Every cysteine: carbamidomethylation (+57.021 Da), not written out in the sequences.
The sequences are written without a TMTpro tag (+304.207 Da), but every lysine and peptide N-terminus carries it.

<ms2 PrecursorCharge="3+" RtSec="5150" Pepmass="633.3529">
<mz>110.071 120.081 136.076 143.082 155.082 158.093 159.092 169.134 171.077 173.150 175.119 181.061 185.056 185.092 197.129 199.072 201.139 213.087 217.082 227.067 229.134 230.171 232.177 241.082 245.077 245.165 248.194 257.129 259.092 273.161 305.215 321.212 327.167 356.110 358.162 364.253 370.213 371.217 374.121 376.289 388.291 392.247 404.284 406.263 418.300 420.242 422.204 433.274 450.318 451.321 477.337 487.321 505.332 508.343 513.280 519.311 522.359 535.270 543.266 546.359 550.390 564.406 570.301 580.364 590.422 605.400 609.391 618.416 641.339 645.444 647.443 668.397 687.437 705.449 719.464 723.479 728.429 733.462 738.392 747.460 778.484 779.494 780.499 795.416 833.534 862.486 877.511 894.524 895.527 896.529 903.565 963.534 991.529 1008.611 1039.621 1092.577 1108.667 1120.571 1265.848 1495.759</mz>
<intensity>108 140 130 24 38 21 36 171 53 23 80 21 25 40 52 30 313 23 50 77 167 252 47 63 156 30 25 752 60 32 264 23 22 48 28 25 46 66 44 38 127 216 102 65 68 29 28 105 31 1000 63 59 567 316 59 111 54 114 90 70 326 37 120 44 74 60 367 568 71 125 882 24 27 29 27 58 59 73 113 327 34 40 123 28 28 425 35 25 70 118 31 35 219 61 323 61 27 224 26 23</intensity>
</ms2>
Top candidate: SLIEDEEMPVK (0.99)
PTMs: only the fixed ones; Formula: C71[13C]14H142N14[15N]4O27S; Monoisotopic mass: 1897.0364 Da; Error: +0.3 ppm; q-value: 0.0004; Precursor neutral mass: 1897.037 Da
Fragment matches:
int PV-CO 169.134
int PV 197.129
int ED-CO 217.082
int ED-H2O 227.067
int EE-H2O 241.082
int ED 245.077
int EE 259.092
tag ion 305.215
int EDE-H2O 356.110
int IED 358.162
a1 364.253
int EDE 374.121
b1 392.247
y1 451.321
a2 477.337
b2-H2O 487.321
b2 505.332
y2 550.390
a3 590.422
b3 618.416
y3 647.443
a4 719.464
b4 747.460
y4 778.484
b5 862.486
a6 963.534
b6 991.529
a7 1092.577
b7 1120.571

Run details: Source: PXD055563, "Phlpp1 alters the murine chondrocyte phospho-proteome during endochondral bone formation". The sample comes from Mus musculus. The sample: material: chondrocytes; extract: total protein (unenriched); fraction: 07. The proteins were cleaved with trypsin. Spectrometer: Orbitrap Fusion Lumos.